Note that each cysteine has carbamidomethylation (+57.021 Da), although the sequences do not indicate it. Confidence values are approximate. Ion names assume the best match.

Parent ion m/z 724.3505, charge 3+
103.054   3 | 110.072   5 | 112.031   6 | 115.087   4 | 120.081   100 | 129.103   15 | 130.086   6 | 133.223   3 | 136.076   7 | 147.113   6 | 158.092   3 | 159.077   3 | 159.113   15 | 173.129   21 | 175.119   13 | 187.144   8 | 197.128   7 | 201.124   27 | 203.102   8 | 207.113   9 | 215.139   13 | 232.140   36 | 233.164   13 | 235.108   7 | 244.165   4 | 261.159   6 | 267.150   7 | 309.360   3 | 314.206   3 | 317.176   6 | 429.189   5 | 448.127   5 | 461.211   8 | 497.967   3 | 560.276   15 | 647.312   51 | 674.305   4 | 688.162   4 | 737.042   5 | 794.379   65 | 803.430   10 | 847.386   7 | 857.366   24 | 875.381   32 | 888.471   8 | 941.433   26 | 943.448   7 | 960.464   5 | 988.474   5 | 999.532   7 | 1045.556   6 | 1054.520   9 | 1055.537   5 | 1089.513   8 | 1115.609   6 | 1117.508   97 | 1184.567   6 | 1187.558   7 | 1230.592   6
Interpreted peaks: 175.12: y1; 232.14: y2; 461.21: y4; 560.28: y5; 647.31: y6; 794.38: y7; 941.43: y8; 1054.52: y9; 674.31: b6; 875.38: b8; 988.47: b9; 1117.51: b10; 1230.59: b11; 158.09: y1-NH3; 207.11: b4-NH3++; 857.37: b8-H2O; 429.19: b8-H2O++; 159.11: a2; 847.39: a8; 1089.51: a10; 173.13: SI-CO internal; 201.12: SI internal; 233.16: IF-CO internal; 235.11: FS internal; 261.16: IF internal; 120.08: F immonium
Call: SVSRDENSIEIFFSVNDGR (prob. 99%)
Formula: C92H143N27O34
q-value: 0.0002
Measured neutral mass: 2170.030 Da
Residues whose order the peaks leave open: S1-E6, N7-S8, N16-D17

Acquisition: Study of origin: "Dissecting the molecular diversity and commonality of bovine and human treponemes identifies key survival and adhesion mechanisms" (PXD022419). Conditions of this sample: organism: Treponema pedis; material: cell pellet. Digestion enzyme: trypsin. Instrument = Q Exactive.